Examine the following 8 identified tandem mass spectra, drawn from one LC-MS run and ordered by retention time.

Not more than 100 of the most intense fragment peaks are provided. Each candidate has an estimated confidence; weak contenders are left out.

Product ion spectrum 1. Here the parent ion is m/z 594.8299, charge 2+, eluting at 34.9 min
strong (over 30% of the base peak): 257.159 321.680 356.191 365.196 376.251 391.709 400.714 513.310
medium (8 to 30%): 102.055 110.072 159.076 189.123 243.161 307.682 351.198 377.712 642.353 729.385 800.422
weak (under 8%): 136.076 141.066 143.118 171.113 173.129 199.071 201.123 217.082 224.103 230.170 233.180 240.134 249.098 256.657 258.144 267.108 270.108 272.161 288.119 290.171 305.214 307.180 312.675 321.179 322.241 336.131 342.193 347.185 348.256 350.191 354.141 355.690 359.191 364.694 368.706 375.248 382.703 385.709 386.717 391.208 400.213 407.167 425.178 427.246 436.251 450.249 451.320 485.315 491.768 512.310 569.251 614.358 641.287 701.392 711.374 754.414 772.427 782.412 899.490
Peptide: [+304.2071]-AHESAVTGL, confident
Precursor mass error: -1.6 ppm | Protein's organism: Homo sapiens | Specificity: one end was not made by the enzyme | Residues whose order the peaks leave open: G8-L9
Interpreted peaks: 356.191 b4-H2O²⁺, 365.196 b4²⁺, 391.709 b5-H2O²⁺, 376.251 b1, 400.714 b5²⁺, 513.310 b2, 110.072 imm(H), 159.076 int(SA), 800.422 b5, 729.385 b4, 189.123 y2, 642.353 b3, 102.055 imm(E), 485.315 a2, 290.171 y3, 711.374 b4-H2O, 348.256 a1, 199.071 int(ES-H2O), 305.214 intact tag, 772.427 a5, 270.108 int(ESA-H2O), 201.123 int(VT), 491.768 b7-H2O²⁺, 614.358 a3, 267.108 int(HE), 782.412 b5-H2O, 173.129 int(VT-CO), 258.144 int(SAV), 450.249 b6²⁺, 336.131 int(HES-H2O), 899.490 b6, 425.178 int(HESA), 701.392 a4, 171.113 y2-H2O, 272.161 y3-H2O, 217.082 int(ES), 288.119 int(ESA), 359.191 int(SAVT), 141.066 int(SA-H2O), 240.134 int(SAV-H2O), 354.141 int(HES), 249.098 int(HE-H2O)

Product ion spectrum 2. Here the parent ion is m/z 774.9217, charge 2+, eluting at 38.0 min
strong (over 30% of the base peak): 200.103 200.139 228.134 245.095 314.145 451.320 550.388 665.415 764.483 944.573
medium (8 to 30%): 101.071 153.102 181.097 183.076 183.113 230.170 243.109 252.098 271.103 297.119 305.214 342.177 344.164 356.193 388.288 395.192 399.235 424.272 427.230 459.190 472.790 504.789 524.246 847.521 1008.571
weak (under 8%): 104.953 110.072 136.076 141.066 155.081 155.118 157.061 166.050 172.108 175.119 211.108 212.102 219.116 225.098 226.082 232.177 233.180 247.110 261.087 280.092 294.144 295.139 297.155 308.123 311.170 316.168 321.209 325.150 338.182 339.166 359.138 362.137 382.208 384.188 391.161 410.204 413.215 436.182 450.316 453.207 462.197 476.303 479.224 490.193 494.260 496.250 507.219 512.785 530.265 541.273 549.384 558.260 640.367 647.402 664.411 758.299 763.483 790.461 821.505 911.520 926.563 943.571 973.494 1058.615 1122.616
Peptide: AQNLNPM[+15.9949]VDVK[+304.2071], confident
Precursor mass error: -0.9 ppm | Protein's organism: Homo sapiens | Residues whose order the peaks leave open: A1-Q2
Interpreted peaks: 200.103 b2, 451.320 y1, 944.573 y6-CH4SO, 550.388 y2, 314.145 b3, 665.415 y3, 764.483 y4, 245.095 int(PM[+15.9949]), 200.139 int(NL-CO), 228.134 int(NL), 183.076 b2-NH3, 1008.571 y6, 297.119 b3-NH3, 504.789 y6²⁺, 243.109 int(QN), 459.190 int(PM[+15.9949]VD), 427.230 b4, 472.790 y6-CH4SO²⁺, 847.521 y5-CH4SO, 305.214 intact tag, 399.235 a4, 344.164 int(PM[+15.9949]V), 342.177 int(NLN), 356.193 int(QNL), 101.071 imm(Q), 524.246 b5-NH3, 1058.615 y7-CH4SO, 219.116 int(M[+15.9949]V-CO), 362.137 int(M[+15.9949]VD), 911.520 y5, 410.204 b4-NH3, 541.273 b5, 212.102 int(NP), 247.110 int(M[+15.9949]V), 647.402 y3-H2O, 1122.616 y7, 172.108 a2, 558.260 int(PM[+15.9949]VDV), 359.138 int(NPM[+15.9949])

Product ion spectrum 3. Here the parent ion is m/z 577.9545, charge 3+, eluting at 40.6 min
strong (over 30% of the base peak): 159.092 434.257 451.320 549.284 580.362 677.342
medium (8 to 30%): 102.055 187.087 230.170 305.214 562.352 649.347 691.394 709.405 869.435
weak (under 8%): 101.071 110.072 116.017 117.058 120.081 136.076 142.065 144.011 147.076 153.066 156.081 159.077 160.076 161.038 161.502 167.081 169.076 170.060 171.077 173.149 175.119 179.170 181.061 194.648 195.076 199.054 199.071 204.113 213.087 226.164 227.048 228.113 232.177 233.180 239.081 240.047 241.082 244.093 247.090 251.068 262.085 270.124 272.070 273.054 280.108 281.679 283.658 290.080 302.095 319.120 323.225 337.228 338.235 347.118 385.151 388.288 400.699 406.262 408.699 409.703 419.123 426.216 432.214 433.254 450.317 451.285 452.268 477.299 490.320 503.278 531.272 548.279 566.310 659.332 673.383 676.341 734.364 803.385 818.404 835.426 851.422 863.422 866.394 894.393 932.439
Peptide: [+304.2071]-EN[+0.9840]QWC[+57.0215]EEK[+304.2071], confident
Precursor mass error: -0.8 ppm | Protein's organism: Homo sapiens | Residues whose order the peaks leave open: none
Interpreted peaks: 159.092 imm(W), 677.342 b3, 549.284 b2, 451.320 y1, 434.257 b1, 580.362 y2, 709.405 y3, 305.214 intact tag, 649.347 a3, 562.352 y2-H2O, 102.055 imm(E), 869.435 y4, 691.394 y3-H2O, 290.080 int(C[+57.0215]E), 262.085 int(C[+57.0215]E-CO), 835.426 a4, 863.422 b4, 406.262 a1, 531.272 b2-H2O, 659.332 b3-H2O, 101.071 imm(Q), 281.679 y2-H2O²⁺, 244.093 int(N[+0.9840]Q), 319.120 int(WC[+57.0215]-CO), 272.070 int(C[+57.0215]E-H2O), 419.123 int(C[+57.0215]EE), 851.422 y4-H2O, 347.118 int(WC[+57.0215]), 226.164 y1²⁺, 426.216 y4-H2O²⁺

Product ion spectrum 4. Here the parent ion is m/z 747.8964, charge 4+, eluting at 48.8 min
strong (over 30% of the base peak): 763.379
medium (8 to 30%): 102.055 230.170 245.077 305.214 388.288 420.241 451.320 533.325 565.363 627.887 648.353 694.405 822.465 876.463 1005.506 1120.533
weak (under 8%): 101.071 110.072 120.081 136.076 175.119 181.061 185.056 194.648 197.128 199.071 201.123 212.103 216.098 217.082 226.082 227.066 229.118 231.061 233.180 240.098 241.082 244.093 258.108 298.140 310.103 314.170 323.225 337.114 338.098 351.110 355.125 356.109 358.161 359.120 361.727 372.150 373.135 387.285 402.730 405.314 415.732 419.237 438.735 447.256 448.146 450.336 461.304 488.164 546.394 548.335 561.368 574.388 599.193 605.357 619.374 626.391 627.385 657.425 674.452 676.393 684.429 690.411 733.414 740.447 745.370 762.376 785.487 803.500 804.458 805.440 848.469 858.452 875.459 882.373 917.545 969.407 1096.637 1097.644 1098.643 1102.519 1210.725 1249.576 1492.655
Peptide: [+304.2071]-DLDDIEDENEQLK[+304.2071]QENK[+304.2071] selected as M+1, confident
Protein's organism: Homo sapiens | Residues whose order the peaks leave open: N9-E10
Interpreted peaks: 763.379 b4, 305.214 intact tag, 876.463 b5, 565.363 y2, 648.353 b3, 451.320 y1, 420.241 b1, 102.055 imm(E), 245.077 int(ED), 1005.506 b6, 627.887 y5²⁺, 1120.533 b7, 694.405 y3, 822.465 y4, 533.325 b2, 227.066 int(ED-H2O), 684.429 y6²⁺, 226.082 int(EN-H2O), 244.093 int(EN), 217.082 int(ED-CO), 101.071 imm(Q), 805.440 y4-NH3, 676.393 y3-H2O, 561.368 int(K[+304.2071]Q), 355.125 int(ENE-H2O), 1249.576 b8, 674.452 int(QLK[+304.2071]), 546.394 int(LK[+304.2071]), 201.123 int(LD-CO), 240.098 int(EQ-H2O), 804.458 y4-H2O, 258.108 int(EQ), 848.469 a5, 358.161 int(DIE), 619.374 y5-NH3²⁺, 372.150 int(NEQ), 548.335 y2-NH3, 231.061 int(DD), 402.730 y4-H2O²⁺, 690.411 int(K[+304.2071]QE), 216.098 int(EN-CO), 488.164 int(EDEN), 803.500 int(EQLK[+304.2071]), 359.120 int(DEN), 745.370 b4-H2O, 373.135 int(ENE), 229.118 int(LD), 858.452 b5-H2O, 1102.519 b7-H2O, 1492.655 b10

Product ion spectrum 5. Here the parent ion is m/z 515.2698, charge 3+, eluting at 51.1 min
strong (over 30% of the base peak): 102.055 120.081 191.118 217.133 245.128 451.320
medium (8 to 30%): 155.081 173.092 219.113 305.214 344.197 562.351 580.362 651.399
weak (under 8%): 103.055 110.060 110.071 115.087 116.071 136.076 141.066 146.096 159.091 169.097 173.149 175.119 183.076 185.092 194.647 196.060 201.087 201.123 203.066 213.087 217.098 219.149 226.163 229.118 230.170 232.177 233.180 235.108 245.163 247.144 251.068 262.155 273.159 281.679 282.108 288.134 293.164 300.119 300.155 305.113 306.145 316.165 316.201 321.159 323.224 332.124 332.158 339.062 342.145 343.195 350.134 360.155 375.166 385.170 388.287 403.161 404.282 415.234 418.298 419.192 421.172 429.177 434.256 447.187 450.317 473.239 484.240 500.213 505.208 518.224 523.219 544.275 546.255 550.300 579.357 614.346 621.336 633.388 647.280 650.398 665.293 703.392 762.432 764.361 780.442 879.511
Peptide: AFSDPFVEAEK[+304.2071], confident
Precursor mass error: -1.0 ppm | Protein's organism: Homo sapiens | Residues whose order the peaks leave open: A1-F2
Interpreted peaks: 120.081 imm(F), 451.320 y1, 245.128 int(PF), 191.118 a2, 217.133 int(PF-CO), 102.055 imm(E), 580.362 y2, 651.399 y3, 173.092 int(EA-CO), 305.214 intact tag, 219.113 b2, 344.197 int(PFV), 562.351 y2-H2O, 780.442 y4, 281.679 y2-H2O²⁺, 665.293 b6, 229.118 int(VE), 201.087 int(EA), 183.076 int(EA-H2O), 518.224 b5, 300.119 int(SDP), 219.149 int(FV-CO), 360.155 int(DPF), 421.172 b4, 762.432 y4-H2O, 403.161 b4-H2O, 447.187 int(FSDP), 226.163 y1²⁺, 473.239 int(PFVE), 201.123 int(VE-CO), 213.087 int(DP), 332.124 int(FSD-H2O), 350.134 int(FSD), 282.108 int(SDP-H2O), 647.280 b6-H2O, 247.144 int(FV), 300.155 int(VEA), 185.092 int(DP-CO), 500.213 b5-H2O, 879.511 y5, 764.361 b7, 288.134 b3-H2O, 235.108 int(FS), 203.066 int(SD), 306.145 b3, 217.098 int(FS-H2O), 633.388 y3-H2O, 544.275 int(PFVEA)

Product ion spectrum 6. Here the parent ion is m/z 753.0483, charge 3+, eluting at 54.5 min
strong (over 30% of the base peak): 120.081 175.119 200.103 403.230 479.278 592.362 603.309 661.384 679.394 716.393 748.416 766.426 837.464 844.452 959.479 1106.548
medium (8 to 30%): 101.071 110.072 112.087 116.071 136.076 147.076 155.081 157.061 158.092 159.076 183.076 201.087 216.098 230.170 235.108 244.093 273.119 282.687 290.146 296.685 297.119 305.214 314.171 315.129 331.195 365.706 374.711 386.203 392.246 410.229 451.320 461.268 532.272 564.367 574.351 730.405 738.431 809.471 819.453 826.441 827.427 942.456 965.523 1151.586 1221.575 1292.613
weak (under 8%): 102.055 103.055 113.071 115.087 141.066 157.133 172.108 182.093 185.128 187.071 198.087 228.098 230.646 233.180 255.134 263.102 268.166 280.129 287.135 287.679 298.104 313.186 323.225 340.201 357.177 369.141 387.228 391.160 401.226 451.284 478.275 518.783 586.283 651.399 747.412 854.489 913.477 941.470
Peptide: [+304.2071]-SSLSSAQADFN[+0.9840]QLAELDR, confident
Precursor mass error: +1.6 ppm | Protein's organism: Homo sapiens | Residues whose order the peaks leave open: none
Interpreted peaks: 479.278 b2, 175.119 y1, 120.081 imm(F), 748.416 b5-H2O, 844.452 y7, 592.362 b3, 679.394 b4, 716.393 y6, 959.479 y8, 766.426 b5, 603.309 y5, 661.384 b4-H2O, 1106.548 y9, 403.230 y3, 200.103 int(AQ), 837.464 b6, 101.071 imm(Q), 461.268 b2-H2O, 392.246 b1, 244.093 int(N[+0.9840]Q), 532.272 y4, 827.427 y7-NH3, 564.367 a3, 159.076 int(SA), 1221.575 y10, 819.453 b6-H2O, 273.119 y2-NH3, 290.146 y2, 235.108 int(DF-CO), 1292.613 y11, 183.076 int(AE-H2O), 201.087 int(AE), 574.351 b3-H2O, 738.431 a5, 158.092 y1-NH3, 826.441 y7-H2O, 315.129 int(QAD), 965.523 b7, 1151.586 b9, 314.171 int(LAE), 809.471 a6, 942.456 y8-NH3, 386.203 y3-NH3, 305.214 intact tag, 216.098 int(N[+0.9840]Q-CO), 112.087 imm(R-NH3), 391.160 int(FN[+0.9840]Q), 185.128 int(LA), 651.399 a4, 263.102 int(DF), 357.177 int(N[+0.9840]QL), 287.135 int(SAQ), 102.055 imm(E), 451.284 a2, 941.470 y8-H2O, 141.066 int(SA-H2O), 157.133 int(LA-CO), 187.071 int(AD), 313.186 int(QLA), 172.108 int(AQ-CO), 586.283 y5-NH3

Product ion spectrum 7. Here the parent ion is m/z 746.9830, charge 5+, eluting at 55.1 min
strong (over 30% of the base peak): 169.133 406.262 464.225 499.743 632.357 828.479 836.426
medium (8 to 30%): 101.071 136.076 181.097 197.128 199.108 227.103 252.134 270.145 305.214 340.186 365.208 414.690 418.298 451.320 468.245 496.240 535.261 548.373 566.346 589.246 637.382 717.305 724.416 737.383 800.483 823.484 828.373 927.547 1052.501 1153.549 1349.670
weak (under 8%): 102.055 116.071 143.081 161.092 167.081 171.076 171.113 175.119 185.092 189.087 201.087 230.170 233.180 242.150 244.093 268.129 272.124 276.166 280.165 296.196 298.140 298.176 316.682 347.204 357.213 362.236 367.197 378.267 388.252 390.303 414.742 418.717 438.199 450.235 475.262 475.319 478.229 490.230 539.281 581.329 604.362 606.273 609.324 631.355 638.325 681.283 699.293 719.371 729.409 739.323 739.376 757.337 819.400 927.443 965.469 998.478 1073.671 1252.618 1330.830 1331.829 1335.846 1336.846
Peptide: [+304.2071]-TPEPVVPTAPELQPSTSTDQPVTSEPTYQATR selected as M+2, confident
Protein's organism: Homo sapiens | Residues whose order the peaks leave open: P2-E3, P7-Q20
Interpreted peaks: 632.357 b3, 836.426 y7, 406.262 b1, 828.479 b5, 1153.549 y10, 927.547 b6, 468.245 int(PELQ), 1349.670 y12, 496.240 int(PTAPE), 1052.501 y9, 252.134 int(PTA-H2O), 340.186 int(PEL), 101.071 imm(Q), 589.246 int(PSTSTD), 136.076 imm(Y), 305.214 intact tag, 800.483 a5, 270.145 int(PTA), 298.176 int(VPT), 418.717 y7²⁺, 638.325 y5, 175.119 y1, 739.376 y6, 609.324 int(PTAPEL), 102.055 imm(E), 965.469 y8, 280.165 int(VPT-H2O), 475.262 y4, 347.204 y3, 298.140 int(APE), 604.362 a3, 296.196 int(PVV), 819.400 y7-NH3, 1252.618 y11, 729.409 b4, 490.230 int(PTYQ), 378.267 a1, 475.319 a2, 367.197 int(PTAP), 276.166 y2

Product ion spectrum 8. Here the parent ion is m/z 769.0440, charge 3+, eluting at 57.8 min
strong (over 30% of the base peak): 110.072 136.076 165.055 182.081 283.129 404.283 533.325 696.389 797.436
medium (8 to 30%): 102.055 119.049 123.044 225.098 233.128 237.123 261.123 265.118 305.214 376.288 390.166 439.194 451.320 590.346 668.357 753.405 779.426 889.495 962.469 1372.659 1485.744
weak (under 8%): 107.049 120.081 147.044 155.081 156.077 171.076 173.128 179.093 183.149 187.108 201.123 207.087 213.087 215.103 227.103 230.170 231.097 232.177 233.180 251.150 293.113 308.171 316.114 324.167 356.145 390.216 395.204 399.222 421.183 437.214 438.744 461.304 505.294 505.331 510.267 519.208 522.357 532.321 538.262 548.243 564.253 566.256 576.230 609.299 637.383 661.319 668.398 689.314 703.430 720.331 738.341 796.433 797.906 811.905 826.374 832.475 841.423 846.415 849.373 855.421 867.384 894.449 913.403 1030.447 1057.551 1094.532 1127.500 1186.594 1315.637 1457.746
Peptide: [+304.2071]-VEYTPYEEGLHSVDVTY, confident
Precursor mass error: -0.9 ppm | Protein's organism: Homo sapiens | Specificity: one end was not made by the enzyme | Residues whose order the peaks leave open: P5-Y6, V13-D14
Interpreted peaks: 136.076 imm(Y), 182.081 y1, 110.072 imm(H), 533.325 b2, 797.436 b4, 696.389 b3, 283.129 y2, 404.283 b1, 439.194 int(HSVD), 233.128 int(PY-CO), 779.426 b4-H2O, 390.166 int(PYE), 225.098 int(HS), 376.288 a1, 305.214 intact tag, 261.123 int(PY), 265.118 y2-H2O, 962.469 b14²⁺, 1372.659 b9, 102.055 imm(E), 1485.744 b10, 187.108 int(SV), 811.905 b11²⁺, 519.208 int(PYEE), 1057.551 b6, 668.398 a3, 846.415 b12-H2O²⁺, 201.123 int(VT), 505.331 a2, 576.230 int(PYEEG), 308.171 int(GLH), 1186.594 b7, 207.087 int(HS-H2O), 855.421 b12²⁺, 1315.637 b8, 251.150 int(LH), 437.214 int(EGLH), 316.114 int(EEG), 293.113 int(EY), 395.204 int(GLHS), 689.314 int(PYEEGL), 324.167 int(HSV), 173.128 int(VT-CO), 215.103 int(VD), 1457.746 a10

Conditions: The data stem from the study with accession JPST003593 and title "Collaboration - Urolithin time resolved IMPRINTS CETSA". Species of origin: Homo sapiens. Recorded for this sample: strain: HEK293; material: cells; fraction: 2. The protein sample was treated with trypsin for digestion. Fragment spectra were generated by HCD and measured on Q Exactive.